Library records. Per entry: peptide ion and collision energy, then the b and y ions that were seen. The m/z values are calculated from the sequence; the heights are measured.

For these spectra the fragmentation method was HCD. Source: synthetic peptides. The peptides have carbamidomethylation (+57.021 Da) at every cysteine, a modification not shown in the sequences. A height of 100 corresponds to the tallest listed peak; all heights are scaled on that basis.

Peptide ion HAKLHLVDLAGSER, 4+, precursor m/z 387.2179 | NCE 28
175.12|11.0 <y1>
196.10|4.0 <y3^2+>
209.10|6.0 <b2>
224.61|2.0 <y4^2+>
260.13|1.0 <y5^2+>
294.17|2.0 <b5^2+>
304.16|9.0 <y2>
305.51|3.0 <b8^3+>
350.72|10.0 <b6^2+>
391.19|13.0 <y3>
400.25|8.0 <b7^2+>
448.22|100.0 <y4>
457.76|94.0 <b8^2+>
514.31|57.0 <b9^2+>
519.25|14.0 <y5>
549.82|2.0 <b10^2+>
578.34|1.0 <b11^2+>
587.34|1.0 <b5>
914.52|2.0 <b8>

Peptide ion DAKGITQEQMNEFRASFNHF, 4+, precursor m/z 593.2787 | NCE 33
166.09|35.7 <y1>
187.07|23.2 <b2>
293.66|16.1 <b6^2+>
303.15|83.9 <y2>
315.17|19.6 <b3>
357.69|8.9 <b7^2+>
372.19|51.8 <b4>
417.19|14.3 <y3>
422.21|14.3 <b8^2+>
439.72|8.9 <y7^2+>
485.27|100.0 <b5>
513.25|26.8 <y8^2+>
564.26|5.4 <y4>
577.77|17.9 <y9^2+>
586.32|39.3 <b6>
634.79|57.1 <y10^2+>
651.29|7.1 <y5>
673.31|7.1 <b12^2+>
700.31|69.6 <y11^2+>
714.38|32.2 <b7>
722.33|5.4 <y6>
746.84|8.9 <b13^2+>
764.34|32.2 <y12^2+>
828.86|21.4 <y13^2+>
843.42|8.9 <b8>
878.43|3.6 <y7>
971.48|5.4 <b9>
1025.50|3.6 <y8>

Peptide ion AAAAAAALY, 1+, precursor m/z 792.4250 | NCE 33
143.08|7.0 <b2>
182.08|3.0 <y1>
214.12|39.0 <b3>
285.16|59.0 <b4>
295.17|6.0 <y2>
356.19|82.0 <b5>
427.23|100.0 <b6>
498.27|33.0 <b7>
611.35|3.0 <b8>

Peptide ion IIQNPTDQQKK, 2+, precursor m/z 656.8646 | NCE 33
147.11|7.0 <y1>
227.18|23.0 <b2>
275.21|7.0 <y2>
355.23|24.0 <b3>
403.27|5.0 <y3>
422.73|15.0 <y7^2+>
469.28|5.0 <b4>
479.75|6.0 <y8^2+>
531.32|15.0 <y4>
543.78|13.0 <y9^2+>
600.32|16.0 <y10^2+>
646.35|8.0 <y5>
747.40|11.0 <y6>
844.45|100.0 <y7>
958.50|60.0 <y8>
1086.55|25.0 <y9>
1199.64|3.0 <y10>

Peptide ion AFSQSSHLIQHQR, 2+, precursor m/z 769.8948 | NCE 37
175.12|43.0 <y1>
219.11|52.0 <b2>
303.18|25.0 <y2>
440.24|56.0 <y3>
568.30|55.0 <y4>
660.84|17.0 <y11^2+>
681.38|100.0 <y5>
745.33|22.0 <b7>
794.46|83.0 <y6>
858.41|21.0 <b8>
931.52|52.0 <y7>
1018.55|36.0 <y8>
1105.59|65.0 <y9>
1233.64|21.0 <y10>
1320.68|28.0 <y11>

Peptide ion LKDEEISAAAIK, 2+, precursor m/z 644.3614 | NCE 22
147.11|13.0 <y1>
242.19|46.0 <b2>
260.20|6.0 <y2>
331.23|5.0 <y3>
357.21|9.0 <b3>
402.27|5.0 <y4>
473.31|3.0 <y5>
479.25|2.0 <b9^2+>
486.26|7.0 <b4>
560.34|16.0 <y6>
587.82|39.0 <y11^2+>
615.30|9.0 <b5>
673.42|15.0 <y7>
728.38|11.0 <b6>
802.47|14.0 <y8>
815.41|3.0 <b7>
886.45|4.0 <b8>
931.51|13.0 <y9>
957.49|4.0 <b9>
1028.53|14.0 <b10>
1046.54|100.0 <y10>
1141.61|9.0 <b11>

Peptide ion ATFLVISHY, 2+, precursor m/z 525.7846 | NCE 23
173.09|28.0 <b2>
182.08|9.0 <y1>
319.14|11.0 <y2>
320.16|17.0 <b3>
406.17|24.0 <y3>
433.24|28.0 <b4>
435.25|2.0 <b8^2+>
439.74|38.0 <y7^2+>
490.27|5.0 <y8^2+>
519.26|63.0 <y4>
532.31|20.0 <b5>
618.32|100.0 <y5>
645.40|4.0 <b6>
731.41|54.0 <y6>
869.49|6.0 <b8>
878.48|61.0 <y7>
979.52|3.0 <y8>

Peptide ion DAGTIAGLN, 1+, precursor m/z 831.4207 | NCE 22
133.06|2.0 <y1>
345.14|4.0 <b4>
374.20|30.0 <y4>
458.22|16.0 <b5>
487.29|11.0 <y5>
529.26|40.0 <b6>
586.28|22.0 <b7>
588.34|3.0 <y6>
645.36|6.0 <y7>
699.37|100.0 <b8>

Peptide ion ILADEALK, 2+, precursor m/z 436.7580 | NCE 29
147.11|4.0 <y1>
227.18|17.0 <b2>
260.20|8.0 <y2>
331.23|6.0 <y3>
380.22|2.0 <y7^2+>
460.28|10.0 <y4>
575.30|8.0 <y5>
613.32|2.0 <b6>
646.34|100.0 <y6>
759.42|43.0 <y7>

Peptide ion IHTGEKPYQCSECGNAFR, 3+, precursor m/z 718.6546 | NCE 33
175.12|25.0 <y1>
251.15|100.0 <b2>
322.19|7.0 <y2>
352.20|13.0 <b3>
564.29|17.0 <y5>
724.32|31.0 <y6>
744.80|9.0 <y12^2+>
808.85|9.0 <y13^2+>
853.36|20.0 <y7>
940.39|30.0 <y8>
952.41|29.0 <y16^2+>
1100.42|43.0 <y9>
1228.48|20.0 <y10>
1488.60|44.0 <y12>

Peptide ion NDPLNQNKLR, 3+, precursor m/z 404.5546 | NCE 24
175.12|3.0 <y1>
230.08|13.0 <b2>
288.20|2.0 <y2>
386.72|17.0 <y6^2+>
443.27|25.0 <y7^2+>
491.79|100.0 <y8^2+>
530.34|2.0 <y4>
549.31|7.0 <y9^2+>
658.40|3.0 <y5>
772.44|9.0 <y6>
885.53|2.0 <y7>

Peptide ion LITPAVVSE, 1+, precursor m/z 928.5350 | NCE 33
227.18|50.0 <b2>
235.09|26.7 <y2>
328.22|46.7 <b3>
334.16|13.3 <y3>
433.23|10.0 <y4>
496.31|30.0 <b5>
595.38|40.0 <b6>
601.32|100.0 <y6>
694.45|16.7 <b7>
702.37|20.0 <y7>

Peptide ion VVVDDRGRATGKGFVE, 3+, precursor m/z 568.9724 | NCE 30
148.06|61.5 <y1>
199.14|30.8 <b2>
247.13|30.8 <y2>
449.25|7.7 <b8^2+>
589.33|30.8 <y11^2+>
627.85|23.1 <b12^2+>
646.84|23.1 <y12^2+>
656.36|23.1 <b13^2+>
704.35|7.7 <y13^2+>
729.89|100.0 <b14^2+>
753.89|46.1 <y14^2+>
779.43|38.5 <b15^2+>
803.42|15.4 <y15^2+>

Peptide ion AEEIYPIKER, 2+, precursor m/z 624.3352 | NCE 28
175.12|7.0 <y1>
201.09|41.0 <b2>
304.16|3.0 <y2>
321.70|6.0 <y5^2+>
330.13|66.0 <b3>
403.23|12.0 <y6^2+>
432.26|4.0 <y3>
443.21|25.0 <b4>
459.77|9.0 <y7^2+>
524.30|34.0 <y8^2+>
545.34|3.0 <y4>
588.82|12.0 <y9^2+>
606.28|6.0 <b5>
642.39|100.0 <y5>
805.46|57.0 <y6>
918.54|15.0 <y7>
1047.58|14.0 <y8>
1073.55|2.0 <b9>